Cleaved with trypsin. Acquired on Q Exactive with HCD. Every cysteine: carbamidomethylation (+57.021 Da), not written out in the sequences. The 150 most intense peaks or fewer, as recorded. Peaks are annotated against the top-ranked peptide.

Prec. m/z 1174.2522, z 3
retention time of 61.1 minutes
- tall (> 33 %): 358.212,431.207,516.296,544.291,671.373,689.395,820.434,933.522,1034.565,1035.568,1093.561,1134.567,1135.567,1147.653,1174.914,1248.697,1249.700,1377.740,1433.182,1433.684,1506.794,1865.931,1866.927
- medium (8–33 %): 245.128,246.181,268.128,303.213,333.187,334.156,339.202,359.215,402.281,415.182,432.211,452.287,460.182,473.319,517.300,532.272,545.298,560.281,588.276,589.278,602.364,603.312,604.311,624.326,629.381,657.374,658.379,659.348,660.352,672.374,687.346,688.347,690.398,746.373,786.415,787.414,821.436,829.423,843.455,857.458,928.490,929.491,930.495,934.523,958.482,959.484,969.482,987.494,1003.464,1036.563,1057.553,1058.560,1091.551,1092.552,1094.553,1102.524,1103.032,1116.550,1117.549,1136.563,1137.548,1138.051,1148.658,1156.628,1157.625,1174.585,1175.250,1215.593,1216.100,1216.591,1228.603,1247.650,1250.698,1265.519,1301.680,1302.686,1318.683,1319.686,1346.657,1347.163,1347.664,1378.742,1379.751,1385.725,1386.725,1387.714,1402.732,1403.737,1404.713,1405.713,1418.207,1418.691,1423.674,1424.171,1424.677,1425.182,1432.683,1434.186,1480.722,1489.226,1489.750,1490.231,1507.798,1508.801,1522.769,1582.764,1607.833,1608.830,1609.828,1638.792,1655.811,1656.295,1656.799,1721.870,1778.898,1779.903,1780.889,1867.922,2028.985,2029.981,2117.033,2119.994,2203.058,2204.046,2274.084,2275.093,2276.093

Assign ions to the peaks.
1034.565 is y9 | 544.291 is b4 | 820.434 is y7 | 689.395 is y6 | 1248.697 is y11 | 431.207 is int. PFW | 1035.568 is y9 13C | 1377.740 is y12 | 933.522 is y8 | 516.296 is a4 | 1134.567 is b10 | 1147.653 is y10 | 1249.700 is y11 13C | 1506.794 is y13 | 358.212 is b3 | 1865.931 is y17 | 1135.567 is b10 13C | 1866.927 is y17 13C | 657.374 is b5 | 245.128 is int. PF | 473.319 is y4 | 821.436 is y7 13C | 1489.750 is y13-NH3 | 1148.658 is y10 13C | 934.523 is y8 13C | 1507.798 is y13 13C | 1378.742 is y12 13C | 1778.898 is y16 | 1779.903 is y16 13C | 1247.650 is b11 | 1608.830 is y14 13C | 545.298 is b4 13C | 1607.833 is y14 | 1867.922 is y17 13C2 | 1347.163 is y25²⁺ 13C | 1138.051 is y21²⁺ 13C | 303.213 is y2 | 2275.093 is y21 13C | 690.398 is y6 13C | 432.211 is int. PFW 13C | 2204.046 is y20 13C | 987.494 is b9 | 969.482 is b9-H2O | 2203.058 is y20 | 629.381 is a5 | 1116.550 is b10-H2O | 1424.677 is y27-H2O²⁺ 13C2 | 334.156 is int. FW | 517.300 is a4 13C | 829.423 is b7 | 1721.870 is y15 | 1432.683 is y27²⁺ | 1347.664 is y25²⁺ 13C2 | 1379.751 is y12 13C2 | 602.364 is y5 | 2276.093 is y21 13C2 | 1117.549 is b10-H2O 13C | 402.281 is y3 | 1319.686 is b12 13C | 1318.683 is b12 | 1405.713 is b13 | 1508.801 is y13 13C2 | 2274.084 is y21 | 1609.828 is y14 13C2 | 1489.226 is y28²⁺ | 1137.548 is y21²⁺ | 1424.171 is y27-H2O²⁺ 13C | 1655.811 is b15 | 2029.981 is y18 13C | 658.379 is b5 13C | 1250.698 is y11 13C2 | 2028.985 is y18 | 1346.657 is y25²⁺ | 1423.674 is y27-H2O²⁺ | 359.215 is b3 13C | 1036.563 is y9 13C2 | 1425.182 is y27-H2O²⁺ 13C3 | 1480.722 is y28-NH3²⁺ | 1136.563 is b10 13C2

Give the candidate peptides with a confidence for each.
LPFWIGDGTFIASSYSGNTEETLTLMSEAVKR
Estimated confidence: high
Also possible: n/a

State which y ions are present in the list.
y2, y3, y4, y5, y6, y7, y8, y9, y10, y11, y12, y13, y14, y15, y16, y17, y18, y20, y21, y25, y27 and y28.

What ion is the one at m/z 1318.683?
m/z: 1318.683 | Ion: b12 | Description: the first 12 residues (LPFWIGDGTFIA), charge 1+

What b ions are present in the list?
b3, b4, b5, b7, b9, b10, b11, b12, b13 and b15.

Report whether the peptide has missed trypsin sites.
Uncut after K31; total 1.